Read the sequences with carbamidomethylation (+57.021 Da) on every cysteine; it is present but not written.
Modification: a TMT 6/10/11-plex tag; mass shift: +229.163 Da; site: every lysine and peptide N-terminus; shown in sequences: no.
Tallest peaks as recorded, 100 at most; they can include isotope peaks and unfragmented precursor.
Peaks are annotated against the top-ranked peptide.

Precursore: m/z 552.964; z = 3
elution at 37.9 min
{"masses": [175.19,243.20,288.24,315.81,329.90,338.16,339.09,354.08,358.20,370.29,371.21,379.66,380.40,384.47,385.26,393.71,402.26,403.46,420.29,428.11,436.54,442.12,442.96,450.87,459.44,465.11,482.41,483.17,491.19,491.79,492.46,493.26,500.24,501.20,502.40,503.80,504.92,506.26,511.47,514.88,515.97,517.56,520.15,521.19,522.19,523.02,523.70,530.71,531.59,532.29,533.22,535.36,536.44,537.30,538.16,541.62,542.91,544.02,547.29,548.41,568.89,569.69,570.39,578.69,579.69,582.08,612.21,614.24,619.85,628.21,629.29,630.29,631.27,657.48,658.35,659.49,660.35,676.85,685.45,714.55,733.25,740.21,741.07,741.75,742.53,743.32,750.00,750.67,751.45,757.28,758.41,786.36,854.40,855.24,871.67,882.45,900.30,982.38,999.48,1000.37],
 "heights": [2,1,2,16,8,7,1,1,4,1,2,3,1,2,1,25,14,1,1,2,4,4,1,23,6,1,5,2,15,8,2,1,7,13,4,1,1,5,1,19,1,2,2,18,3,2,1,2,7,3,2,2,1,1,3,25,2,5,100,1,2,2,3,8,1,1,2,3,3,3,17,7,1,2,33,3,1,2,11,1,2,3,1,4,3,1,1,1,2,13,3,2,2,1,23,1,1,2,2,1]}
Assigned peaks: 175.19 [y1], 402.26 [y3], 501.20 [y4], 629.29 [y5], 757.28 [y6], 999.48 [y8], 500.24 [y8²⁺], 358.20 [b1], 521.19 [b2], 658.35 [b3], 329.90 [b3²⁺], 393.71 [b4²⁺], 450.87 [b5²⁺], 514.88 [b6²⁺], 578.69 [b7²⁺], 628.21 [b8²⁺], 685.45 [b9²⁺], 741.75 [b10²⁺], 547.29 [precursor-H2O³⁺], 403.46 [y3 isotope], 522.19 [b2 isotope], 659.49 [b3 isotope], 758.41 [y6 isotope], 1000.37 [y8 isotope]
Candidate: QYHQNQQVNIR (0.99)
Elemental formula: C68[13C]4H114N23[15N]O21
Intensity explained: 58%
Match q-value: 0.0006
From protein: Polypyrimidine tract-binding protein 3 (PAPYR_406, A0ABQ8UZY9)
Organism: Paratrimastix pyriformis
Order not fixed by the main ion series: none

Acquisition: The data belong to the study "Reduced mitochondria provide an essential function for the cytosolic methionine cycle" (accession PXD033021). This one is from Paratrimastix pyriformis. Sample details: material: cells; tmt channels: differential centrifugation subcellular fractions (LOPIT). Digestion: trypsin. Data were collected with CID fragmentation on Orbitrap Fusion. Low-resolution MS/MS; allow 0.5 m/z on fragment masses.